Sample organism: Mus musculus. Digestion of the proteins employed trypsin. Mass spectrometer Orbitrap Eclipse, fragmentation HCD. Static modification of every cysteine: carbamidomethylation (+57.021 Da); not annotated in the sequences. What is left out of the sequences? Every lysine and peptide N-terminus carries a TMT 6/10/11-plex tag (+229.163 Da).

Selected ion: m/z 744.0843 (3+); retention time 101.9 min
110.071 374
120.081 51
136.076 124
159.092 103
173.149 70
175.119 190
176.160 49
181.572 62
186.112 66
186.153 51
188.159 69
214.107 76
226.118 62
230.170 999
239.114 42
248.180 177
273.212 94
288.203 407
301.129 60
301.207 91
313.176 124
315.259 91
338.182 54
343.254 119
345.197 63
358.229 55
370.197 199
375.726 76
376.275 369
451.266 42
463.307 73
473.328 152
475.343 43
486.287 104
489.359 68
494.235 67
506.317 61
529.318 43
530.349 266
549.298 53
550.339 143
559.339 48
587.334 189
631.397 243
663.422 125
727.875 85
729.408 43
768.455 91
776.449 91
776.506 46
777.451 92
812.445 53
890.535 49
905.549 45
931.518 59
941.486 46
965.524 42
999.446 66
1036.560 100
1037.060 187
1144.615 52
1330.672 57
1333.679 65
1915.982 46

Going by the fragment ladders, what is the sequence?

Precursor m/z 744.0843, charge 3+, neutral mass 2229.231 Da.

The y ions, taken from the C-terminus, build up from water plus a proton (19.018):
y1 376.275: +357.257 = K(+229.16)
y2 463.307: +87.032 = S
y3 550.339: +87.032 = S
y4 663.422: +113.083 = L/I
y5 776.506: +113.084 = L/I
y6 905.549: +129.043 = E
End of the y ladder to MH+: 1324.69 = an open gap

b ions: N-terminus first, starting mass one proton (1.007):
b1 301.207: +300.200 = A with the terminal +229.16
b2 358.229: +57.022 = G
b3 486.287: +128.058 = Q
b4 587.334: +101.047 = T
b6 812.445: +225.111 = a gap consistent with P + Q
b7 941.486: +129.041 = E

Between the cleavages of b 941.486 and y 905.549, by the precursor mass: 384.21 = an open gap

What the steps support is AGQT(225.111 Da)E(384.21 Da)ELLSSK; they leave the rest open. L = Leu or Ile.

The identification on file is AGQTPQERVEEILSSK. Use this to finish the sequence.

225.111 = PQ (calculated 225.111)
384.21 = RVE (calculated 384.212)
Its calculated mass is 2229.237 Da, and the precursor gives 2229.231.

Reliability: 99%
Fragment assignments: 230.170 whole tag, 273.212 a1, 301.207 b1, 358.229 b2, 376.275 y1, 463.307 y2, 486.287 b3, 549.298 b8++, 550.339 y3, 559.339 a4, 587.334 b4, 663.422 y4, 727.875 b11++, 776.506 y5, 812.445 b6, 905.549 y6, 941.486 b7, 965.524 y15++